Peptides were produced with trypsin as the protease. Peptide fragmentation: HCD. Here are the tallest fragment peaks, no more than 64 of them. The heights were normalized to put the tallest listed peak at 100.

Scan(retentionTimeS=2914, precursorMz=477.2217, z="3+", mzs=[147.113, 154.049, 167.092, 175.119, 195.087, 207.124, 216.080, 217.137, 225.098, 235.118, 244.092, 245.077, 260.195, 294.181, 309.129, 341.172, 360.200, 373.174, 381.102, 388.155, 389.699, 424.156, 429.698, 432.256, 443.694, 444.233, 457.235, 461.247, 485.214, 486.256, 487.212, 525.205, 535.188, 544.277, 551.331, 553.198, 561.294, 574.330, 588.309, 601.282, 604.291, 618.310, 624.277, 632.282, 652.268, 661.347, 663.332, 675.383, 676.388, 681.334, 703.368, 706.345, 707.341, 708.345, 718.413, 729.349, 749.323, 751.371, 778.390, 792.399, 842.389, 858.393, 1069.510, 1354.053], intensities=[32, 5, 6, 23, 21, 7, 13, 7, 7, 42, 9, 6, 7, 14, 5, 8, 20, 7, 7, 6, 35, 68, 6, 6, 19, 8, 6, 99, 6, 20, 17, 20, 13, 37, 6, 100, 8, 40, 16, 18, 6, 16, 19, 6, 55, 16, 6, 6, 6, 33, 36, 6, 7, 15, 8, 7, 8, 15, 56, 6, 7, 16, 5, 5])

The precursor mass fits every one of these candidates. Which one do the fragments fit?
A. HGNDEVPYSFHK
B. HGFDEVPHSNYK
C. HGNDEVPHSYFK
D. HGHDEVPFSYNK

C
Ion types: b and y; matched: 11 for A, 2 for B, 15 for C and 2 for D.

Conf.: confident
Peaks accounted for:
  147.113 y1
  167.092 a2
  195.087 b2
  207.124 PH-CO internal
  225.098 HS internal
  235.118 PH internal
  245.077 DE internal
  294.181 y2
  309.129 b3
  341.172 y5^2+
  389.699 y6^2+
  424.156 b4
  443.694 b8^2+
  485.214 PHSY internal
  487.212 b9^2+
  525.205 a5
  535.188 b5-H2O
  544.277 y4
  553.198 b5
  624.277 a6
  632.282 PHSYF internal
  652.268 b6
  663.332 y5-H2O
  681.334 y5
  749.323 b7
  778.390 y6